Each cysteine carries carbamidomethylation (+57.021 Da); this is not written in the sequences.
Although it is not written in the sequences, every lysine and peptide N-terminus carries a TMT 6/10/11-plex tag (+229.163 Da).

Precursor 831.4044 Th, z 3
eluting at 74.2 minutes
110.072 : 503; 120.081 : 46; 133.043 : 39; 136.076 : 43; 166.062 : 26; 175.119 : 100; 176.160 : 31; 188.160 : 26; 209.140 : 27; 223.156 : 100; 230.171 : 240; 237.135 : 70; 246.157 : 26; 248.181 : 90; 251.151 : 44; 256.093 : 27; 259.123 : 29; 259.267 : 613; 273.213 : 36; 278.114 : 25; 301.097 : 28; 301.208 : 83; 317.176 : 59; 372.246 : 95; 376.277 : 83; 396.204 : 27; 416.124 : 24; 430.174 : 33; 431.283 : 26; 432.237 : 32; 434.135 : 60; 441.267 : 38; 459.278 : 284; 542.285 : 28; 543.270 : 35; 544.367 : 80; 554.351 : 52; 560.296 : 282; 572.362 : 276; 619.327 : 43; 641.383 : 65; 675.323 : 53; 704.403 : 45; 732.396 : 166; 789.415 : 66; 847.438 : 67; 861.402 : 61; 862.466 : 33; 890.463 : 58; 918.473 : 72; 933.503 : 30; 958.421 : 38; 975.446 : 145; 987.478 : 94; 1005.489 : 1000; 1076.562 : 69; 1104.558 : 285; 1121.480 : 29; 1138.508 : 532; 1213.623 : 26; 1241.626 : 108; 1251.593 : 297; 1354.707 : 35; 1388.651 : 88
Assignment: AASICGTDVHIYNWDQWAR
Match probability: 99%
Error: +0.3 ppm | Backbone bonds with an ion: 18 of 18 | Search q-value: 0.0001 | Species: Bacillus subtilis | Observed mass: 2491.191 Da | Residues the ladder does not order: none
Peaks accounted for: 110.07 Imm-H, 133.04 Imm-C(cam), 136.08 Imm-Y, 175.12 y1+, 209.14 int VH-CO, 223.16 int HI-CO, 230.17 cleaved tag, 237.14 int VH, 246.16 y2+, 251.15 int HI, 273.21 a1+, 278.11 int YN, 301.21 b1+, 372.25 b2+, 430.17 int WDQ, 431.28 a3+, 432.24 y3+, 434.14 int CGTD, 441.27 b3-H2O+, 459.28 b3+, 542.29 y4-H2O+, 543.27 y4-NH3+, 544.37 a4+, 554.35 b4-H2O+, 560.30 y4+, 572.36 b4+, 675.32 y5+, 704.40 a5+, 732.40 b5+, 789.42 b6+, 861.40 y6+, 862.47 a7+, 890.46 b7+, 958.42 y7-NH3+, 975.45 y7+, 987.48 b8-H2O+, 1005.49 b8+, 1076.56 a9+, 1104.56 b9+, 1121.48 y8-NH3+, 1138.51 y8+, 1213.62 a10+, 1241.63 b10+, 1251.59 y9+, 1354.71 b11+, 1388.65 y10+

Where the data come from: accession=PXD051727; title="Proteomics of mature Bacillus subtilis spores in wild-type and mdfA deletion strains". Taxonomy: Bacillus subtilis PY79. Conditions of this sample: strain: PY79; material: mature spores; extract: high pH reversed-phase peptide fraction; fraction: 5. Peptides were produced with trypsin as the protease. Data were collected on Orbitrap Fusion.